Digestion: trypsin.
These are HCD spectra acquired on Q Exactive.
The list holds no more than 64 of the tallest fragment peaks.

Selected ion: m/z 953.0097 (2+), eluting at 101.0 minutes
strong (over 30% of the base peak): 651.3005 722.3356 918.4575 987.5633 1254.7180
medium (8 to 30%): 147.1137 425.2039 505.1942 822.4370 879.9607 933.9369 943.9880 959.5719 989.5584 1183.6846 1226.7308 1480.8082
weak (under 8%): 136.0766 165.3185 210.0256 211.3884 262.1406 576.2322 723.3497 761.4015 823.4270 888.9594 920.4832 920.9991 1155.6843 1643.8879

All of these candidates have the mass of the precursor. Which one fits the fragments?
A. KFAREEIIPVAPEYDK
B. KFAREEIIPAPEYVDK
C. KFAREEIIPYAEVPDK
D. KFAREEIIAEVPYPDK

A - KFAREEIIPVAPEYDK. Matched b and y ions: 15 for A, 9 for B, 9 for C and 9 for D.

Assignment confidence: secure
Fragment assignments: Y immonium = 136.0766 | y1 = 147.1137 | y2 = 262.1406 | y3 = 425.2039 | int PEYD = 505.1942 | y5 = 651.3005 | y6 = 722.3356 | b6 = 761.4015 | b14++ = 822.4370 | b15++ = 879.9607 | y15++ = 888.9594 | y8 = 918.4575 | precursor-H2O++ = 943.9880 | a8 = 959.5719 | b8 = 987.5633 | a10 = 1155.6843 | b10 = 1183.6846 | a11 = 1226.7308 | b11 = 1254.7180 | b13 = 1480.8082 | b14 = 1643.8879